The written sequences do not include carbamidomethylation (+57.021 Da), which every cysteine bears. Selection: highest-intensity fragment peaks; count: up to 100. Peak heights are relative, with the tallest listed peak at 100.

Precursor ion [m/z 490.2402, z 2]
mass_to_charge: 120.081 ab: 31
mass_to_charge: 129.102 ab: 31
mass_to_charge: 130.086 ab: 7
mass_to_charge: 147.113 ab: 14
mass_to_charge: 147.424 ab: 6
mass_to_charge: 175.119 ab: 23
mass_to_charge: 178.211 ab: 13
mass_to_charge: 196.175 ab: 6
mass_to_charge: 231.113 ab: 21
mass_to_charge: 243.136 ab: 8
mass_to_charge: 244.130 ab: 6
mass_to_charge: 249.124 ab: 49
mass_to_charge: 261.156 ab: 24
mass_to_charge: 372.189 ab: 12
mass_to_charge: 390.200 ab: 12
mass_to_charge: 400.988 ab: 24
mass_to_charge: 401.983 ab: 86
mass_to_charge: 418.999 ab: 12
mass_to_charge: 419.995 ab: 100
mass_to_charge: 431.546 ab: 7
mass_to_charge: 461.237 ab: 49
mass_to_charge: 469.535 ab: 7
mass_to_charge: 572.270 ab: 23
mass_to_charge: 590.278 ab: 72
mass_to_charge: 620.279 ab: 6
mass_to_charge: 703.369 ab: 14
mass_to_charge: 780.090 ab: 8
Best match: EFIEAENK (prob. 99%)
PTMs: none
Chemical formula: C43H66N10O16
Mass error: +0.0 ppm
Bonds covered: 6 of 7
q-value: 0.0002
Source protein: Prolyl endopeptidase (LOC113496371, A0A7E5VSN9)
Organism: Trichoplusia ni
Stretches of unproven order: E1-F2
Annotation:
y1: 147.11
y2: 261.16
y4: 461.24
y6: 703.37
b3: 390.20
b5: 590.28
y1-H2O: 129.10
y1-NH3: 130.09
y2-NH3: 244.13
b3-H2O: 372.19
b5-H2O: 572.27
a2: 249.12
int. IE: 243.14
imm F: 120.08

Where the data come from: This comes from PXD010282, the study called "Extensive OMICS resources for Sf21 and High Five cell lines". The study covers Spodoptera frugiperda and Trichoplusia ni. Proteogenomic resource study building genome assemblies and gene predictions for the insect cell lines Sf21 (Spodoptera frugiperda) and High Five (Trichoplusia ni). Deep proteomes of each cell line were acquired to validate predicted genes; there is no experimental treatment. Sample details: strain: High Five; material: cells; extract: tryptic peptides, high pH reversed-phase prefractionated; method: MaxQuant Andromeda peak list, HCD FTMS. Digested with trypsin. Peaks come from MaxQuant's processed lists, in which most multiply charged fragments are given as 1+.